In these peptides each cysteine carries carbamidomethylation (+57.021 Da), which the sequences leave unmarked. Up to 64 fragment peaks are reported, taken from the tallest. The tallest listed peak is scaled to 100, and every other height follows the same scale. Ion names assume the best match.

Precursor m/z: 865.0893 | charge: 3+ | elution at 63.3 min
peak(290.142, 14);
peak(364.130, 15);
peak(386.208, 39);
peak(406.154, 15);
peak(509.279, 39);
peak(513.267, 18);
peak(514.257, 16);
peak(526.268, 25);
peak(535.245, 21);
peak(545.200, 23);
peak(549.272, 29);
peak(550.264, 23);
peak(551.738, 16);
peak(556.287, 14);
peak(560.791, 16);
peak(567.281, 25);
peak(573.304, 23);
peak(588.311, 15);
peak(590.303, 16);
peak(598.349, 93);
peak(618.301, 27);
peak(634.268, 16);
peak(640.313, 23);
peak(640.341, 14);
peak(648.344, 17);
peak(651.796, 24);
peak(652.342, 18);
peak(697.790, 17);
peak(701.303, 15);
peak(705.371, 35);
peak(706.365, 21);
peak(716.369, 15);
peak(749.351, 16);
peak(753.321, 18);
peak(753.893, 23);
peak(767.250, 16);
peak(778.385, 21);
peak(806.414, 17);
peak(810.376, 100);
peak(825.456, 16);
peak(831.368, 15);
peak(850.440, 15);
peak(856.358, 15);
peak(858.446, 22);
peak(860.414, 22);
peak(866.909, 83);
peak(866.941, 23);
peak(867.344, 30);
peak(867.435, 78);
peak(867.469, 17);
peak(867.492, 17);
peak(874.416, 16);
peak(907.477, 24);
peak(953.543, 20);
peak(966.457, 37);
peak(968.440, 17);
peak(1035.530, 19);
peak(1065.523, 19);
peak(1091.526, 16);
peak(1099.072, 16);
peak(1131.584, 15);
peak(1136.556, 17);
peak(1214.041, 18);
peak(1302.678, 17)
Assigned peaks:
386.208	y3
966.457	y8
705.371	y6
549.272	y4
640.313	b6
1065.523	y9
648.344	y5
806.414	y7
Matches:
1) QQQPSASQSCISILVCTGVYNPR [90%]
Modified residues: only the fixed ones; Mass error: +1.4 ppm; Explained intensity: 14%; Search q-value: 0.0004; Protein match: Haloacid dehalogenase-like hydrolase domain-containing 5 (HDHD5, Q9BXW7); Protein positions: 347-369; Stretches of unproven order: Q1-A6, S7-L14, N21-R23

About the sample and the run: Taxonomy: Homo sapiens. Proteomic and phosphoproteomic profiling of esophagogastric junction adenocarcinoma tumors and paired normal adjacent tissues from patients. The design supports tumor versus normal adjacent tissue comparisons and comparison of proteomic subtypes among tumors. The sample: material: esophagogastric junction tissue. The peptides result from digestion with trypsin. Source instrument: autoflex.